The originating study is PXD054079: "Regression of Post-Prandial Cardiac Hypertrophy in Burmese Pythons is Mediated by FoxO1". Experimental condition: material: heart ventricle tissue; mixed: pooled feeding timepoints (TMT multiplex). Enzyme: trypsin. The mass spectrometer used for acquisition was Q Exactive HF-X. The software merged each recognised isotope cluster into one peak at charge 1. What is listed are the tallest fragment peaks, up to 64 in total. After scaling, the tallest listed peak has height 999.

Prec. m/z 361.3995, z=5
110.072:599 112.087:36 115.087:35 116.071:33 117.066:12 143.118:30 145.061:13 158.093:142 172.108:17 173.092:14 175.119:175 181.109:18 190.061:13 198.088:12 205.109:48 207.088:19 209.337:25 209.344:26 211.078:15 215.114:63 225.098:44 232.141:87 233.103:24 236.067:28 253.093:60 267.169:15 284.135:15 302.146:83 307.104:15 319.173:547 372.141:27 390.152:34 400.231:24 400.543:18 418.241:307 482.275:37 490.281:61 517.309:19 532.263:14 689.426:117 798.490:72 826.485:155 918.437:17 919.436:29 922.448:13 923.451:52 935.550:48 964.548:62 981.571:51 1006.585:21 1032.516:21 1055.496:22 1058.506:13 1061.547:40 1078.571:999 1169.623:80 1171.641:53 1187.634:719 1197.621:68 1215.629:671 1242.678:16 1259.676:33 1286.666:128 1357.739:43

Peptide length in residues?
13 residues.

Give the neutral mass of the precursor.
1801.961 Da = 5 × (m/z − 1.00728).

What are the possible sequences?
[TMTpro]-RVEHHDHAVVSGR (confidence 0.99)

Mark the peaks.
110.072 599 imm H
112.087 36 imm R-NH3
115.087 35 unassigned
116.071 33 unassigned
117.066 12 internal SG-CO
143.118 30 unassigned
145.061 13 internal SG
158.093 142 y1-NH3
172.108 17 unassigned
173.092 14 unassigned
175.119 175 y1
181.109 18 unassigned
190.061 13 unassigned
198.088 12 unassigned
205.109 48 unassigned
207.088 19 unassigned
209.337 25 unassigned
209.344 26 unassigned
211.078 15 unassigned
215.114 63 y2-NH3
225.098 44 internal HD-CO
232.141 87 y2
233.103 24 unassigned
236.067 28 unassigned
253.093 60 internal HD
267.169 15 unassigned
284.135 15 unassigned
302.146 83 y3-NH3
307.104 15 unassigned
319.173 547 y3
372.141 27 unassigned
390.152 34 internal HHD
400.231 24 y4-H2O
400.543 18 unassigned
418.241 307 y4
482.275 37 b5 2+
490.281 61 unassigned
517.309 19 y5
532.263 14 unassigned
689.426 117 b3
798.490 72 a4
826.485 155 b4
918.437 17 unassigned
919.436 29 unassigned
922.448 13 unassigned
923.451 52 unassigned
935.550 48 unassigned
964.548 62 unassigned
981.571 51 unassigned
1006.585 21 unassigned
1032.516 21 unassigned
1055.496 22 unassigned
1058.506 13 unassigned
1061.547 40 b6-NH3
1078.571 999 b6
1169.623 80 unassigned
1171.641 53 unassigned
1187.634 719 a7
1197.621 68 b7-H2O
1215.629 671 b7
1242.678 16 unassigned
1259.676 33 unassigned
1286.666 128 b8
1357.739 43 unassigned

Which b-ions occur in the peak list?
b3, b4, b5, b6, b7 and b8.

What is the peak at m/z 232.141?
The peak at m/z 232.141 is the ion y2, which here means the last 2 residues (GR), charge 1+.

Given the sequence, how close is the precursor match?
Taking 361.3997 as the calculated m/z, the error equals -0.5 ppm.